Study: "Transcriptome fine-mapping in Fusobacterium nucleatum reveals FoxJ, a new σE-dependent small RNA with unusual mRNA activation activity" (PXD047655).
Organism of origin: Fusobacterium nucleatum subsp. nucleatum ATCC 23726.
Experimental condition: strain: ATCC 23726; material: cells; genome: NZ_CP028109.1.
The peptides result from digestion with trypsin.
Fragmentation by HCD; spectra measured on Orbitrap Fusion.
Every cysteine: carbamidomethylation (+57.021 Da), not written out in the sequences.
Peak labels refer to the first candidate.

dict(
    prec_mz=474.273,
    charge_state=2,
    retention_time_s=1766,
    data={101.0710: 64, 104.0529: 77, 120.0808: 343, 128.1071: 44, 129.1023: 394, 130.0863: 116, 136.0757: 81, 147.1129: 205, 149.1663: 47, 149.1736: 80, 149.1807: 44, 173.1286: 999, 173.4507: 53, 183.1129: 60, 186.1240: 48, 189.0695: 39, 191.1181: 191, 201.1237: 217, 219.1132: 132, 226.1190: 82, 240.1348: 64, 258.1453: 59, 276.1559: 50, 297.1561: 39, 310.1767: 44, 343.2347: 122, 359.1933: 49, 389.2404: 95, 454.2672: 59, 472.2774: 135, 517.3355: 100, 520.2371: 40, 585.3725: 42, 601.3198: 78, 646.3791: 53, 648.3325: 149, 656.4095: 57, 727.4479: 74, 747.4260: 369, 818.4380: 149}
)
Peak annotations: {"147.1129": "y1", "276.1559": "y2", "389.2404": "y3", "517.3355": "y4", "646.3791": "y5", "747.4260": "y6", "201.1237": "b2", "129.1023": "y1-H2O", "130.0863": "y1-NH3", "258.1453": "y2-H2O", "183.1129": "b2-H2O", "173.1286": "a2", "359.1933": "int(TEK)", "472.2774": "int(TEKL)"}
Candidate peptides:
  TVTEKLEK [99%]
Modifications: none | Share of listed intensity explained: 56% | From protein: peptidylprolyl isomerase (HMPREF0397_0661, D5RBS6) | Location: 447-454 | Organism: Fusobacterium nucleatum | Precursor neutral mass: 946.531 Da